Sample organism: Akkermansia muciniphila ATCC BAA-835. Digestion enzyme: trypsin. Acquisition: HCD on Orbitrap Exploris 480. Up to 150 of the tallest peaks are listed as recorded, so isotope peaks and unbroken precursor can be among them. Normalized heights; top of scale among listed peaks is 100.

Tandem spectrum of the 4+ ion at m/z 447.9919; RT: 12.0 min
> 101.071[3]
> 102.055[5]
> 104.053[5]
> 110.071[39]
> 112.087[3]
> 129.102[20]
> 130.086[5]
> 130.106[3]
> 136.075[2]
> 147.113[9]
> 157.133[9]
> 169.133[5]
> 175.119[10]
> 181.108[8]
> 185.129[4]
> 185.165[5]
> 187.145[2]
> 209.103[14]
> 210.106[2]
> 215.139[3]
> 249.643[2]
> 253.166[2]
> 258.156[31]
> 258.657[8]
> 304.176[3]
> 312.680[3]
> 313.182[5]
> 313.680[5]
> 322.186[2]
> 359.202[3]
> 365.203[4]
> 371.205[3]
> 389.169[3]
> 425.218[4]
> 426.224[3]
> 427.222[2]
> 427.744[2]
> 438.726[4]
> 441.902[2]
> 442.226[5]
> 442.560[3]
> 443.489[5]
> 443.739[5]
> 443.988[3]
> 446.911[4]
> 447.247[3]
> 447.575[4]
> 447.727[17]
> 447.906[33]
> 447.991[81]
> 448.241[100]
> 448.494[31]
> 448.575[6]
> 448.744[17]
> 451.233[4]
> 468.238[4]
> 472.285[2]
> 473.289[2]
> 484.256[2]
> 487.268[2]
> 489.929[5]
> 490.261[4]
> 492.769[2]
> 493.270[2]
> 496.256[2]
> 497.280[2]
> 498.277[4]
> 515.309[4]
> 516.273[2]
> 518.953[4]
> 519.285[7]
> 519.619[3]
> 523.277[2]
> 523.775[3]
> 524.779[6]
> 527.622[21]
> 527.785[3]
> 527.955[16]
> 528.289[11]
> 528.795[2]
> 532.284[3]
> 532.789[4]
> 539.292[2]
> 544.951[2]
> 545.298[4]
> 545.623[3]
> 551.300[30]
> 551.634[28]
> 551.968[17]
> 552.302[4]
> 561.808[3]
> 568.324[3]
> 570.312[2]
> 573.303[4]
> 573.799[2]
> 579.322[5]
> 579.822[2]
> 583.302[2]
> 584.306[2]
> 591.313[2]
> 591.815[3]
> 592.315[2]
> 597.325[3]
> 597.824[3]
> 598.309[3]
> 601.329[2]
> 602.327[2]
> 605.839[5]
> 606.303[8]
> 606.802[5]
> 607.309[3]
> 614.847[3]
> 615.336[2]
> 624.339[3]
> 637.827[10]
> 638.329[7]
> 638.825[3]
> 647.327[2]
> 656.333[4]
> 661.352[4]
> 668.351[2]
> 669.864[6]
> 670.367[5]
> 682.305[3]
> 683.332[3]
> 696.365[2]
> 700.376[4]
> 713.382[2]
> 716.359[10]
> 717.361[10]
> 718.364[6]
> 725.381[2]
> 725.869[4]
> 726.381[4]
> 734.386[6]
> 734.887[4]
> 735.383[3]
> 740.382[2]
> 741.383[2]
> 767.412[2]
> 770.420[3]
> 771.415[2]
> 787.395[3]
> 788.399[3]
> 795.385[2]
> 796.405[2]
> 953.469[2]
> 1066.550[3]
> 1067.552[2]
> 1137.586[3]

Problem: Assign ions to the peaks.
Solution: 175.119 is y1, 515.309 is y4, 258.156 is y4^2, 371.205 is y6^2, 427.744 is y7^2, 570.312 is y9^2, 605.839 is y10^2, 669.864 is y11^2, 734.386 is y12^2, 489.929 is y12^3, 527.622 is y13^3, 551.300 is y14^3, 209.103 is b2, 322.186 is b3, 451.233 is b4, 468.238 is b8^2, 524.779 is b9^2, 573.303 is b10^2, 637.827 is b11^2, 498.277 is y4-NH3, 249.643 is y4-NH3^2, 497.280 is y8-NH3^2, 561.808 is y9-NH3^2, 597.325 is y10-NH3^2, 661.352 is y11-NH3^2, 725.381 is y12-H2O^2, 725.869 is y12-NH3^2, 304.176 is b3-H2O, 516.273 is b9-NH3^2, 181.108 is a2, 443.489 is precursor-H2O^4, 443.739 is precursor-NH3^4, 447.991 is precursor^4, 157.133 is int AL-CO, 185.129 is int AL, 442.226 is int ALEQ, 101.071 is immonium Q, 102.055 is immonium E, 110.071 is immonium H, 112.087 is immonium R-NH3, 210.106 is b2 iso1, 258.657 is y4^2 iso1, 443.988 is precursor-NH3^4 iso1, 448.241 is precursor^4 iso1, 448.494 is precursor^4 iso2, 448.744 is precursor^4 iso3, 490.261 is y12^3 iso1, 527.955 is y13^3 iso1, 528.289 is y13^3 iso2, 551.634 is y14^3 iso1, 551.968 is y14^3 iso2, 552.302 is y14^3 iso3, 573.799 is b10^2 iso1, 597.824 is y10-NH3^2 iso1, 638.329 is b11^2 iso1, 670.367 is y11^2 iso1, 734.887 is y12^2 iso1, 735.383 is y12^2 iso2

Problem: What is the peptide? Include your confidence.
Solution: HALEQAERLPEPSRR, 0.99